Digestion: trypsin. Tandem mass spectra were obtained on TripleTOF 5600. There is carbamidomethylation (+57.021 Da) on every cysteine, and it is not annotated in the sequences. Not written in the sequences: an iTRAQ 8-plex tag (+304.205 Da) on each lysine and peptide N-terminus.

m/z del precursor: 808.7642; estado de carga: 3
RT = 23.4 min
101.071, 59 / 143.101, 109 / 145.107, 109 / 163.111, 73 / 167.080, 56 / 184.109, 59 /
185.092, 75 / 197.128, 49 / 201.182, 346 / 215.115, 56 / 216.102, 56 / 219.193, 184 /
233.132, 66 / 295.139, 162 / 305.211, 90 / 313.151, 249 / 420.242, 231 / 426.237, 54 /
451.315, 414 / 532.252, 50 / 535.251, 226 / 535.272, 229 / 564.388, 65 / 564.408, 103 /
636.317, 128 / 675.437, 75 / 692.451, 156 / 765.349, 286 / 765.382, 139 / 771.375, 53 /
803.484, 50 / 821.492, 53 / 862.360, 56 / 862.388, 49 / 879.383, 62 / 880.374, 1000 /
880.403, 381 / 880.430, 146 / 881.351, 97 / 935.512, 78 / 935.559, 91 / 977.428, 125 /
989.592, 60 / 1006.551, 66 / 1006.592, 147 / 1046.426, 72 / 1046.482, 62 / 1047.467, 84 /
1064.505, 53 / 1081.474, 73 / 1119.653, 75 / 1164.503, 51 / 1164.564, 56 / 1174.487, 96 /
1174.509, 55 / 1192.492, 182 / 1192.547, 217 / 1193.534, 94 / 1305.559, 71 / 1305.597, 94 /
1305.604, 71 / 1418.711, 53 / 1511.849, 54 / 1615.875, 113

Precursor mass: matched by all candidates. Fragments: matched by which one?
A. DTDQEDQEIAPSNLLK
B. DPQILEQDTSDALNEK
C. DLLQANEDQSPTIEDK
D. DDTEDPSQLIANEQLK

DDTEDPSQLIANEQLK, labeled D.

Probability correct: 0.99
Identified fragments:
451.32  y1
564.41  y2
692.45  y3
821.49  y4
935.56  y5
1006.59  y6
1119.65  y7
420.24  b1
535.27  b2
636.32  b3
765.35  b4
880.37  b5
977.43  b6
1192.55  b8
1305.60  b9
1418.71  b10
675.44  y3-NH3
803.48  y4-H2O
862.36  b5-H2O
1174.51  b8-H2O
167.08  PS-H2O internal
185.09  PS internal
295.14  PSQ-H2O internal
313.15  PSQ internal
426.24  PSQL internal
101.07  immonium Q
305.21  intact tag